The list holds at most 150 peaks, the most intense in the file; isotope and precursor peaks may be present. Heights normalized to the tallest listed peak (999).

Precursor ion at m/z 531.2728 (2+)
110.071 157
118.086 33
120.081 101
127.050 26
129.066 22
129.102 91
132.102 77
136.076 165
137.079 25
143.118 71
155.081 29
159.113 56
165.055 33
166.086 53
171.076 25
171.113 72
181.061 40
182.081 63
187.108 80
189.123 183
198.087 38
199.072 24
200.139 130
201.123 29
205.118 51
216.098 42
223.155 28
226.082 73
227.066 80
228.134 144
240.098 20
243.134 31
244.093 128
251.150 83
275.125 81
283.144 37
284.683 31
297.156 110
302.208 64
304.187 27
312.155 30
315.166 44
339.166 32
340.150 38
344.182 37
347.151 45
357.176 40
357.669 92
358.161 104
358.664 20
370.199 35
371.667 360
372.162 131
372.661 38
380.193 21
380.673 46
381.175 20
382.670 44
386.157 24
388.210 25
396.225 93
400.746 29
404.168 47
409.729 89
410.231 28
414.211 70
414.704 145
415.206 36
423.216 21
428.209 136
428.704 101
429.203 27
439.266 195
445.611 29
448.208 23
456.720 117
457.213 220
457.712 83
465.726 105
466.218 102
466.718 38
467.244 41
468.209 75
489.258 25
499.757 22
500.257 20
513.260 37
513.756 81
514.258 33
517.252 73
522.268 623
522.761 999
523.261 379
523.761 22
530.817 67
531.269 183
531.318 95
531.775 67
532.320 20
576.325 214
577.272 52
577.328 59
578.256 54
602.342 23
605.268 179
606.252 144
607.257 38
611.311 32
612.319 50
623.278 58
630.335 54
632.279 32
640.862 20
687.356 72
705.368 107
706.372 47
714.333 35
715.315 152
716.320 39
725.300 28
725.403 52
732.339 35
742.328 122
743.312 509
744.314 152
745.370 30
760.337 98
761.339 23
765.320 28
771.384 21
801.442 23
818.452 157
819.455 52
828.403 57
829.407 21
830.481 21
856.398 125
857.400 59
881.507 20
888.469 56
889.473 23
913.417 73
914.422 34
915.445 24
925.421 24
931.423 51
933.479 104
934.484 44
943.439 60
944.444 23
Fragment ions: 132.102 -> y(1) +L, 189.123 -> y(2) +G, 302.208 -> y(3) +L, 439.266 -> y(4) +H, 576.325 -> y(5) +H, 705.368 -> y(6) +E, 818.452 -> y(7) +L, 409.729 -> y(7)++, 933.479 -> y(8) +D, 467.244 -> y(8)++, 244.093 -> b(2) +QD, 357.176 -> b(3) +L, 623.278 -> b(5) +EH, 760.337 -> b(6) +H, 380.673 -> b(6)++, 465.726 -> b(8)++ +LG, 171.113 -> y(2)-H2O, 687.356 -> y(6)-H2O, 344.182 -> y(6)-H2O++, 226.082 -> b(2)-H2O, 227.066 -> b(2)-NH3, 339.166 -> b(3)-H2O, 340.150 -> b(3)-NH3, 468.209 -> b(4)-H2O, 605.268 -> b(5)-H2O, 606.252 -> b(5)-NH3, 742.328 -> b(6)-H2O, 743.312 -> b(6)-NH3, 371.667 -> b(6)-H2O++, 372.162 -> b(6)-NH3++, 856.398 -> b(7)-NH3, 428.209 -> b(7)-H2O++, 428.704 -> b(7)-NH3++, 913.417 -> b(8)-NH3, 456.720 -> b(8)-H2O++, 457.213 -> b(8)-NH3++, 216.098 -> a(2), 732.339 -> a(6), 522.268 -> prec-H2O++, 522.761 -> prec-NH3++, 531.269 -> prec++, 223.155 -> int. HL-CO, 243.134 -> int. LE, 251.150 -> int. HL, 275.125 -> int. HH, 358.161 -> int. DLE, 380.193 -> int. LEH, 386.157 -> int. EHH-H2O, 388.210 -> int. HHL, 404.168 -> int. EHH, 517.252 -> int. LEHH, 110.071 -> immonium H, 372.661 -> b(6)-NH3++ 13C, 381.175 -> b(6)++ 13C, 410.231 -> y(7)++ 13C, 429.203 -> b(7)-NH3++ 13C, 457.712 -> b(8)-NH3++ 13C, 523.261 -> prec-NH3++ 13C, 523.761 -> prec-NH3++ 13C2, 531.775 -> prec++ 13C, 577.328 -> y(5) 13C, 607.257 -> b(5)-NH3 13C, 706.372 -> y(6) 13C, 744.314 -> b(6)-NH3 13C, 761.339 -> b(6) 13C, 819.455 -> y(7) 13C, 857.400 -> b(7)-NH3 13C, 914.422 -> b(8)-NH3 13C, 934.484 -> y(8) 13C
Putative peptide: QDLEHHLGL, probability 0.99
Modifications: none; Molecular formula: C46H72N14O15; Mass error: +0.8 ppm; Backbone bonds with an ion: 8 of 8; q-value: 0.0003; From protein: Rab GTPase-activating protein 1 (RABGAP1, Q9Y3P9); Location: 1029-1037; Precursor neutral mass: 1060.531 Da; Residues whose order the peaks leave open: none

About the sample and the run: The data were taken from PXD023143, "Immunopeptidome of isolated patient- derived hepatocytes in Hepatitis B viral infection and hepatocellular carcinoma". Origin (species): Homo sapiens. Experimental condition: extract: HLA-I bound peptides (immunoprecipitation). Peptides analyzed as is, no protease digest. MS/MS on Orbitrap Fusion Lumos, fragmentation by HCD.